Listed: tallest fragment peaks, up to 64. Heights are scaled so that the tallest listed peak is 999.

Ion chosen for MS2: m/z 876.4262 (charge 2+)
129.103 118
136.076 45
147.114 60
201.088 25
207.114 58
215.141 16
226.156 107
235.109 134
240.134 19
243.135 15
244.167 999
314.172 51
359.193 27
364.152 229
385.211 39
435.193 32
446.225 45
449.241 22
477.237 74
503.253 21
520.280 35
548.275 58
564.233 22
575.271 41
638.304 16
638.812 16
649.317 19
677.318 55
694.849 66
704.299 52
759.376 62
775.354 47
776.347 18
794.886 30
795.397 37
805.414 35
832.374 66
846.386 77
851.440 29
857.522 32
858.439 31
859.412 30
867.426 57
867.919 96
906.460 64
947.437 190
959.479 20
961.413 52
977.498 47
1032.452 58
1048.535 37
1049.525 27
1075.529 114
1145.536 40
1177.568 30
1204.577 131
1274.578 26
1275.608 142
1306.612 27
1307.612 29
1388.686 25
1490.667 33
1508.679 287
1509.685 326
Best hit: YAELAEKTAAEESDPK (very strong, 99%)
Modified residues: none | Formula: C75H118N18O30 | Monoisotopic mass: 1750.8261 Da | Error: +6.7 ppm | Intensity explained: 87% | Cleavages seen: 15 of 15 | Protein match: Formate acetyltransferase, putative (DVU_2272, Q729S7) | Taxon: Nitratidesulfovibrio vulgaris | Neutral mass: 1750.838 Da | Stretches of unproven order: none
Annotated peaks: y1-H2O = 129.103, imm(Y) = 136.076, y1 = 147.114, internal-AE = 201.088, a2 = 207.114, internal-EL-CO = 215.141, y2-H2O = 226.156, b2 = 235.109, internal-EL = 243.135, y2 = 244.167, internal-AEL = 314.172, y3 = 359.193, b3 = 364.152, internal-AELA = 385.211, y4 = 446.225, a4 = 449.241, b4 = 477.237, a5 = 520.280, b5 = 548.275, y5 = 575.271, y12^2+ = 638.304, a6 = 649.317, b6 = 677.318, y13^2+ = 694.849, y14^2+ = 759.376, y7 = 775.354, y15^2+ = 794.886, b7 = 805.414, y8 = 846.386, precursor-H2O^2+ = 867.426, precursor-NH3^2+ = 867.919, b8 = 906.460, y9 = 947.437, b9-H2O = 959.479, b9 = 977.498, b10 = 1048.535, y10 = 1075.529, b11 = 1177.568, y11 = 1204.577, y12 = 1275.608, b12 = 1306.612, b12 isotope = 1307.612, y13 = 1388.686, b14-H2O = 1490.667, b14 = 1508.679, b14 isotope = 1509.685

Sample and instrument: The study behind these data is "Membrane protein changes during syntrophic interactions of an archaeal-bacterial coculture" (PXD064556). The study's record names Nitratidesulfovibrio vulgaris str. Hildenborough and Methanococcus maripaludis S2. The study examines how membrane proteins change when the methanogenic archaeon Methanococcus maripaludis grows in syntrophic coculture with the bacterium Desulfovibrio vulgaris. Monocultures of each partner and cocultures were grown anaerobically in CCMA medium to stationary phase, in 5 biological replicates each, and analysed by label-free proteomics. Protein digestion was performed with trypsin. Which instrument and fragmentation? Orbitrap Exploris 480 and HCD.